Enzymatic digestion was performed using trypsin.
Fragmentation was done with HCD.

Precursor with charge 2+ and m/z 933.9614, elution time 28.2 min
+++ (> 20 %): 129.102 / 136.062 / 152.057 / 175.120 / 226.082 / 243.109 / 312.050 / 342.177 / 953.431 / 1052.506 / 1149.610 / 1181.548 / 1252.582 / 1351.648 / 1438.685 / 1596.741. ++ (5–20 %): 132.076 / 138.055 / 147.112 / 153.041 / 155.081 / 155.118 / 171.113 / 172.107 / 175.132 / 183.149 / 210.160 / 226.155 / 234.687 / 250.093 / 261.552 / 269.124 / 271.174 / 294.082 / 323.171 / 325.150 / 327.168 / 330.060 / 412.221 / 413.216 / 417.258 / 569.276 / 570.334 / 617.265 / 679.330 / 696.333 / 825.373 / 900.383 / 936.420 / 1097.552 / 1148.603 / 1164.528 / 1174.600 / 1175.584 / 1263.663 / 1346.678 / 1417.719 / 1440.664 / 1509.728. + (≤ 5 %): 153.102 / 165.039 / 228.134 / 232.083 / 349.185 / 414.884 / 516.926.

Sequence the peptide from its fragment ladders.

The uncharged mass of the precursor at m/z 933.9614 (2+) is 1865.908 Da.

y ions read from the C-terminal end; the starting point is water plus a proton (19.018):
y1 175.120: +156.102 = R
y 696.333: +521.213 = unidentified residues
y 825.373: +129.040 = E
y 953.431: +128.058 = Q
y 1052.506: +99.075 = V
y 1181.548: +129.042 = E
y 1252.582: +71.034 = A
y 1351.648: +99.066 = V
y 1438.685: +87.037 = S
y 1509.728: +71.043 = A
y 1596.741: +87.013 = S
Final y -> MH+: 270.17 = unidentified residues

b ions: N-terminus first, starting mass one proton (1.007):
b1 172.107: +171.100 = K with the terminal +43.01
b2 271.174: +99.067 = V

That gives [+43.0058]-KVSASVAEVQE<521.213>R; these steps do not settle the rest.

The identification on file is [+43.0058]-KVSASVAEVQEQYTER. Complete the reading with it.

The gap of 521.213 is QYTE, calculated 521.212.
Calculated mass 1865.912 Da; observed 1865.908 Da.

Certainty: confident, 99%
Peaks accounted for:
172.107 b1
175.120 y1
271.174 b2
412.221 b4-17
696.333 y5
825.373 y6
936.420 y7-17
953.431 y7
1052.506 y8
1164.528 y9-17
1181.548 y9
1252.582 y10
1351.648 y11
1438.685 y12
1509.728 y13
1596.741 y14